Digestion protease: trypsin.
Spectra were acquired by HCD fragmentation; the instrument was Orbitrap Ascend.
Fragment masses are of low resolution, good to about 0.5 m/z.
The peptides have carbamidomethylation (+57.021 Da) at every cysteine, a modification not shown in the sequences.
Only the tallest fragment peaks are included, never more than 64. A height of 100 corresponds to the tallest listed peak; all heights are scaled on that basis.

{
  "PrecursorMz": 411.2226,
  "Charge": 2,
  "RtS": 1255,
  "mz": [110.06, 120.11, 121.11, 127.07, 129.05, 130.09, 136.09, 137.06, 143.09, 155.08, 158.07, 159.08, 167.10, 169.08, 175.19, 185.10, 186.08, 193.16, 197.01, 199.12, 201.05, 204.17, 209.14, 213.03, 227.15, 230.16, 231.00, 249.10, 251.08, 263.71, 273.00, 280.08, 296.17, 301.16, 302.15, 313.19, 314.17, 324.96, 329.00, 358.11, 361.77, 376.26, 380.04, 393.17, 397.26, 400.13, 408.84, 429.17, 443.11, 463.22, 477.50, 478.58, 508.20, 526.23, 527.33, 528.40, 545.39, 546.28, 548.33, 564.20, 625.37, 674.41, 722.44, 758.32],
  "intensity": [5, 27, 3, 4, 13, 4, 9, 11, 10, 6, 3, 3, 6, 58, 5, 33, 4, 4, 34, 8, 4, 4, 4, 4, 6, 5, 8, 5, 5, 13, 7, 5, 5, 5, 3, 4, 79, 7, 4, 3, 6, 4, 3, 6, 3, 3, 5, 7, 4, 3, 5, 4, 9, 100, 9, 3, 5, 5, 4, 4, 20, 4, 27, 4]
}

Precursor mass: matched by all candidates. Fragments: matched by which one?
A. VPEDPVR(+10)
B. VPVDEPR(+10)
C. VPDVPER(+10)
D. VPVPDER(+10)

Answer: D

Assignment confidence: 0.99
Peaks accounted for: 167.10 is y1-H2O, 169.08 is a2, 185.10 is y1, 197.01 is b2, 263.71 is y4 2+, 314.17 is y2, 393.17 is b4, 429.17 is y3, 508.20 is b5, 526.23 is y4, 527.33 is y4 13C, 625.37 is y5, 722.44 is y6